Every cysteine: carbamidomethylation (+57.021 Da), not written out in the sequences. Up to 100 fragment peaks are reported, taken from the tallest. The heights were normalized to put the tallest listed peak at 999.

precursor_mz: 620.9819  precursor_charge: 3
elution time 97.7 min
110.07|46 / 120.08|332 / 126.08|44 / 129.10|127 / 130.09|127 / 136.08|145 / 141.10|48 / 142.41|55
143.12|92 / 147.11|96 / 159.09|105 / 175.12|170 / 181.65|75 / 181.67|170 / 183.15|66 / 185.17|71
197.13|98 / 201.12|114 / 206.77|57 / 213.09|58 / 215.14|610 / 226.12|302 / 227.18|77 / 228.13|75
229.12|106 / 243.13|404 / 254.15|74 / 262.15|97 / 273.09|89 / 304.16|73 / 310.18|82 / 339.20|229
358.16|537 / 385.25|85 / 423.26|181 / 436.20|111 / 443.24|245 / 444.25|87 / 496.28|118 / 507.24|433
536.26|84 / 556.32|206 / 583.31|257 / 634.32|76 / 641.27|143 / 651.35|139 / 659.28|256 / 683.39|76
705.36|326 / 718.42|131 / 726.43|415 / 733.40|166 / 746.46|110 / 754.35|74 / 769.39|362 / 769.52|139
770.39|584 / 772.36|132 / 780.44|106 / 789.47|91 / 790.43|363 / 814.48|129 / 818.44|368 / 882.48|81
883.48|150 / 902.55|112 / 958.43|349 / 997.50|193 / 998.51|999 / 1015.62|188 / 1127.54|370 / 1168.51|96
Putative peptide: EHASSFIEGIGLLANM[Oxidation]R (0.99)
Chemical formula: C80H129N23O26S; Bonds covered: 9 of 16; Source protein: Alanine aminotransferase (aspC, P9WQ91); Residues: 284-300; Order taken from the database: E1-F6, E8-G9
Fragment ions: y1 (175.12), y3 (436.20), y4 (507.24), y6 (733.40), y7 (790.43), b6 (659.28), b7 (772.36), b9 (958.43), b10 2+ (536.26), b15 2+ (770.39), y5-CH4SO (556.32), y7-CH4SO (726.43), b6-H2O (641.27), b7-H2O (754.35), int. GIG (228.13), immonium H (110.07), immonium F (120.08)
Probable second peptide in the scan: LEDIWSTFTK (2+, m/z 620.32): y1 (147.11), b2 (243.13), b3 (358.16), y5 (583.31), y6 (769.39), y7 (882.48), y8 (997.50)

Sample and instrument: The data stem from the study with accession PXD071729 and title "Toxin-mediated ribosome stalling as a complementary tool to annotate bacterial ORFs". The sample analysed here came from Mycobacterium tuberculosis H37Rv. The protein sample was treated with trypsin for digestion. Instrument = Orbitrap Eclipse.